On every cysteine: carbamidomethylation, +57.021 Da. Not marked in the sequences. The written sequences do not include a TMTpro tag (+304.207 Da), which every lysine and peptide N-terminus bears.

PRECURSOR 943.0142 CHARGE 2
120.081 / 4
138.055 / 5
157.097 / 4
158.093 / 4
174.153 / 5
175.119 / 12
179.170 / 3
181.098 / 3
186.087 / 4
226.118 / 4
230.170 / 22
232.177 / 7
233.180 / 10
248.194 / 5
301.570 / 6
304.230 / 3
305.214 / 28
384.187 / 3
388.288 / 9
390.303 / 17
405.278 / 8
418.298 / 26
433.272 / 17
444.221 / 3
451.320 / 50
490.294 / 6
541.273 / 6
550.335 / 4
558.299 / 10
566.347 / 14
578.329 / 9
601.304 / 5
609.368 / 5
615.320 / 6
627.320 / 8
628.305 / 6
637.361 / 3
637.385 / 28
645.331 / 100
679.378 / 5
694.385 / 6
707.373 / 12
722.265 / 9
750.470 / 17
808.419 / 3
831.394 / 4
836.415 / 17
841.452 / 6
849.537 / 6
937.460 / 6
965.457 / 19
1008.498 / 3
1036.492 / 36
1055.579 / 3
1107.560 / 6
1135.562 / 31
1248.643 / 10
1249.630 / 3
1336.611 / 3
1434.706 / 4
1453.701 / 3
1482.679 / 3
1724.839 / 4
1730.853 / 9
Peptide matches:
1. LCEEEAVIADK	99%
Calculated mass: 1884.0160 Da | Share of listed intensity explained: 50% | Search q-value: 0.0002 | Species: Rattus norvegicus | Precursor neutral mass: 1884.014 Da | Order taken from the database: none
Interpreted peaks: 451.320: y1 | 566.347: y2 | 637.385: y3 | 750.470: y4 | 849.537: y5 | 418.298: b1 | 578.329: b2 | 707.373: b3 | 836.415: b4 | 965.457: b5 | 1036.492: b6 | 1135.562: b7 | 1248.643: b8 | 1434.706: b10 | 390.303: a1 | 550.335: a2 | 679.378: a3 | 808.419: a4 | 937.460: a5 | 1008.498: a6 | 1107.560: a7 | 305.214: tag ion

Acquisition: The sample derives from Rattus norvegicus. Sample conditions: material: whole brain. Digestion: trypsin. Instrument: Orbitrap Fusion (fragmentation by HCD).